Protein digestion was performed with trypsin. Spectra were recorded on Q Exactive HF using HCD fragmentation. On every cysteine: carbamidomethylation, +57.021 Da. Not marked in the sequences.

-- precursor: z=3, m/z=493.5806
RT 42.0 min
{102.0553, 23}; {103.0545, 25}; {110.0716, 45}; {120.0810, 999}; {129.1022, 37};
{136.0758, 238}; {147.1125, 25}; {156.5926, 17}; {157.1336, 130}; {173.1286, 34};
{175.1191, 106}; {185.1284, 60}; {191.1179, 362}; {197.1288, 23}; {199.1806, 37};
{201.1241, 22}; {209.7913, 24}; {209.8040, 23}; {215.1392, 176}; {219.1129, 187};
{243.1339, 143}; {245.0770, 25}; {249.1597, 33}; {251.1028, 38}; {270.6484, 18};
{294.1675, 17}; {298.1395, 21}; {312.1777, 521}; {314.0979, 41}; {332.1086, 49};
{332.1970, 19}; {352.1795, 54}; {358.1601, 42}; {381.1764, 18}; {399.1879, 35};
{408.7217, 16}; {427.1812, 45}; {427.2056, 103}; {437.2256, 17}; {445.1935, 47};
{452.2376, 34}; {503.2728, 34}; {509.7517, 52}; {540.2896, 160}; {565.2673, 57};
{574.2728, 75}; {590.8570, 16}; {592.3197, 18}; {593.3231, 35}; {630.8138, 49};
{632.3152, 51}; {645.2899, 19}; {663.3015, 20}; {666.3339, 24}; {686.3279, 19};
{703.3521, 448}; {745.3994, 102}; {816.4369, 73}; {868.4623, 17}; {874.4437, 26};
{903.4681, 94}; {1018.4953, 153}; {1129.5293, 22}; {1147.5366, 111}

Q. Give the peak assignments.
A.
E immonium: 102.0553
H immonium: 110.0716
F immonium: 120.0810
Y immonium: 136.0758
y2(2+): 156.5926
int(AI-28): 157.1336
int(SI-28): 173.1286
y1: 175.1191
int(AI): 185.1284
a2: 191.1179
int(SI): 201.1241
int(IE-28): 215.1392
b2: 219.1129
int(IE): 243.1339
int(ED): 245.0770
y4(2+): 270.6484
y2-18: 294.1675
y2: 312.1777
int(EDS-18): 314.0979
int(EDS): 332.1086
b3: 332.1970
y5(2+): 352.1795
int(IED): 358.1601
y6(2+): 408.7217
y3: 427.2056
int(IEDS): 445.1935
y7(2+): 452.2376
y8(2+): 509.7517
y4: 540.2896
y9-18(2+): 565.2673
y9(2+): 574.2728
y10(2+): 630.8138
b6-18: 645.2899
b6: 663.3015
y11(2+): 666.3339
y5-17: 686.3279
y5: 703.3521
y6: 816.4369
y7: 903.4681
y8: 1018.4953
y9-18: 1129.5293
y9: 1147.5366

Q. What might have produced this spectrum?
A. FAIEDSIYIDHR
Match confidence: secure
Other candidates: none